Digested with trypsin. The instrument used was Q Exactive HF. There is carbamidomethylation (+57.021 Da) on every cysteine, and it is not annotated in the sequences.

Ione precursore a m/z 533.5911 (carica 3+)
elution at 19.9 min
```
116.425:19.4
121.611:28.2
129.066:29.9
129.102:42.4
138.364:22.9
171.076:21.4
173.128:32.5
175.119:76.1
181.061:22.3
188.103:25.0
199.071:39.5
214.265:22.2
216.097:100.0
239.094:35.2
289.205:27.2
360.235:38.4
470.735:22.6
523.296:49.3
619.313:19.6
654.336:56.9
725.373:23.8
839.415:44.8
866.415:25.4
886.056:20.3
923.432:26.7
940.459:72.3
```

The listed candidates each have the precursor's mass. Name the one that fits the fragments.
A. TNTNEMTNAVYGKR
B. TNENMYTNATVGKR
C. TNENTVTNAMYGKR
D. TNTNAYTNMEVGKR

C (TNENTVTNAMYGKR). A count of matched b and y ions gives 4 for A, 3 for B, 9 for C and 3 for D.

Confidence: 99%
Annotated peaks: 216.10 is b2, 175.12 is y1, 940.46 is y8, 654.34 is y5, 523.30 is y4, 839.42 is y7, 199.07 is b2-NH3, 360.24 is y3, 923.43 is y8-NH3, 188.10 is a2, 725.37 is y6, 470.74 is y8^2